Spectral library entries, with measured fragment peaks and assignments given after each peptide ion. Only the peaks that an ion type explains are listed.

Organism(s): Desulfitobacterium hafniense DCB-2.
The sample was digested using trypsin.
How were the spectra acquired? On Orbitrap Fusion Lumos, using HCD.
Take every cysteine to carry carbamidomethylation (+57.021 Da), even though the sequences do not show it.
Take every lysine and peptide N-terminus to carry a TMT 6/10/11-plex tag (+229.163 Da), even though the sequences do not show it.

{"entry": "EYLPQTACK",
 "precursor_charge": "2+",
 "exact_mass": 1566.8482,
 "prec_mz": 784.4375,
 "ions": [[133.0440, 25, "immonium C(cam)"], [136.0767, 52, "immonium Y"], [198.1251, 39, "internal-PQ-CO"], [211.1454, 11, "internal-LP"], [226.1202, 169, "internal-PQ"], [230.1719, 892, "intact tag"], [309.1581, 61, "internal-PQT-H2O"], [327.1688, 99, "internal-PQT"], [331.2206, 411, "a1"], [359.2159, 1000, "b1"], [376.2789, 227, "y1"], [398.2060, 43, "internal-PQTA"], [467.2588, 13, "y6^2"], [494.2855, 452, "a2"], [504.2705, 22, "b2-H2O"], [522.2809, 993, "b2"], [536.3110, 267, "y2"], [558.2384, 20, "internal-PQTAC"], [607.3437, 77, "y3"], [607.3702, 206, "a3"], [635.3655, 447, "b3"], [690.3867, 19, "y4-H2O"], [708.3970, 242, "y4"], [732.4183, 23, "b4"], [818.4453, 13, "y5-H2O"], [819.4300, 60, "y5-NH3"], [832.4836, 33, "a5"], [836.4563, 77, "y5"], [860.4786, 82, "b5"], [915.4991, 46, "y6-H2O"], [916.4837, 15, "y6-NH3"], [933.5098, 694, "y6"], [943.5168, 14, "b6-H2O"], [961.5255, 40, "b6"], [1032.5651, 24, "b7"], [1046.5935, 65, "y7"], [1192.5974, 11, "b8"], [1209.6577, 35, "y8"]]}
Conf.: 99%

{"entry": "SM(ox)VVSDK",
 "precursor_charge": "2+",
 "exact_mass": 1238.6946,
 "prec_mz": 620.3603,
 "ions": [[230.1720, 522, "intact tag"], [289.2097, 131, "a1"], [317.2050, 139, "b1"], [376.2791, 321, "y1"], [400.2428, 132, "b2-CH4SO"], [464.2415, 46, "b2"], [491.3070, 73, "y2"], [499.3119, 149, "b3-CH4SO"], [535.3167, 17, "a3"], [560.3295, 10, "y3-H2O"], [563.3108, 38, "b3"], [578.3394, 170, "y3"], [588.3605, 1000, "precursor-CH4SO^2"], [598.3814, 113, "b4-CH4SO"], [662.3798, 20, "b4"], [677.4086, 134, "y4"], [685.4137, 33, "b5-CH4SO"], [759.4525, 11, "y5-NH3"], [776.4774, 77, "y5"], [800.4412, 162, "b6-CH4SO"], [859.5153, 76, "y6-CH4SO"], [864.4413, 25, "b6"]]}
Conf.: 99%

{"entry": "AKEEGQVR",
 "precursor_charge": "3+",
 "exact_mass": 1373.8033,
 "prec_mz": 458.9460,
 "ions": [[101.0719, 53, "immonium Q"], [102.0560, 36, "immonium E"], [112.0881, 79, "immonium R-NH3"], [158.0940, 274, "y1-NH3"], [175.1207, 1000, "y1"], [230.1725, 639, "intact tag"], [257.1634, 138, "y2-NH3"], [273.2152, 90, "a1"], [274.1902, 110, "y2"], [301.2105, 137, "b1"], [315.1330, 40, "internal-EGQ"], [329.7398, 111, "b2^2"], [394.2619, 239, "b3^2"], [402.2502, 37, "y3"], [442.2455, 37, "y4-NH3"], [452.9431, 39, "precursor-H2O^3"], [487.2951, 497, "b5^2"], [542.3196, 42, "b6-H2O^2"], [551.3251, 724, "b6^2"], [570.3057, 37, "y5-H2O"], [588.3159, 285, "y5"], [699.3489, 37, "y6-H2O"], [717.3596, 163, "y6"], [973.5836, 53, "b5"]]}
Conf.: 99%

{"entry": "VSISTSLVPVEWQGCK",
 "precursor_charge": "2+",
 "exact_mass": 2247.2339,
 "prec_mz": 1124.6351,
 "ions": [[230.1723, 1000, "intact tag"], [301.2467, 259, "a1"], [326.1742, 133, "internal-PVE"], [329.2418, 423, "b1"], [376.2799, 152, "y1"], [398.2642, 114, "b2-H2O"], [416.2751, 560, "b2"], [501.3641, 108, "a3"], [529.3601, 189, "b3"], [536.3135, 135, "y2"], [593.3337, 474, "y3"], [616.3929, 194, "b4"], [717.4404, 211, "b5"], [721.3936, 306, "y4"], [776.4781, 189, "a6"], [786.4633, 328, "b6-H2O"], [804.4742, 729, "b6"], [889.5659, 198, "a7"], [899.5479, 373, "b7-H2O"], [907.4744, 357, "y5"], [917.5596, 592, "b7"], [1016.6281, 538, "b8"], [1036.5187, 270, "y6"], [1214.6332, 85, "y8-H2O"], [1232.6393, 789, "y8"], [1331.7090, 96, "y9"]]}
Conf.: 99%

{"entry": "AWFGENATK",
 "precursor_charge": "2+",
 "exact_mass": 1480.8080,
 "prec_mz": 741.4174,
 "ions": [[120.0818, 19, "immonium F"], [159.0931, 77, "immonium W"], [187.0728, 14, "internal-GE"], [230.1721, 1000, "intact tag"], [273.2148, 340, "a1"], [301.1171, 21, "internal-GEN"], [301.2101, 593, "b1"], [306.1628, 29, "internal-WF-CO"], [334.1429, 11, "internal-FGE"], [334.1581, 17, "internal-WF"], [372.1546, 15, "internal-GENA"], [376.2794, 250, "y1"], [391.1800, 14, "internal-WFG"], [448.1867, 11, "internal-FGEN"], [459.2961, 182, "a2"], [477.3280, 212, "y2"], [487.2914, 375, "b2"], [548.3660, 135, "y3"], [606.3657, 101, "a3"], [634.3610, 154, "b3"], [645.3829, 38, "y4-NH3"], [662.4098, 168, "y4"], [691.3829, 104, "b4"], [732.4128, 17, "precursor-H2O^2"], [732.9063, 28, "precursor-NH3^2"], [773.4412, 15, "y5-H2O"], [791.4531, 56, "y5"], [792.4313, 107, "a5"], [820.4265, 159, "b5"], [830.4640, 18, "y6-H2O"], [831.4498, 15, "y6-NH3"], [848.4750, 254, "y6"], [906.4755, 56, "a6"], [934.4705, 198, "b6"], [977.5178, 55, "a7"], [995.5447, 232, "y7"], [1005.5081, 97, "b7"], [1078.5601, 19, "a8"], [1088.5453, 11, "b8-H2O"], [1106.5564, 44, "b8"], [1163.6130, 12, "y8-H2O"], [1164.5983, 18, "y8-NH3"], [1181.6252, 163, "y8"]]}
Conf.: 99%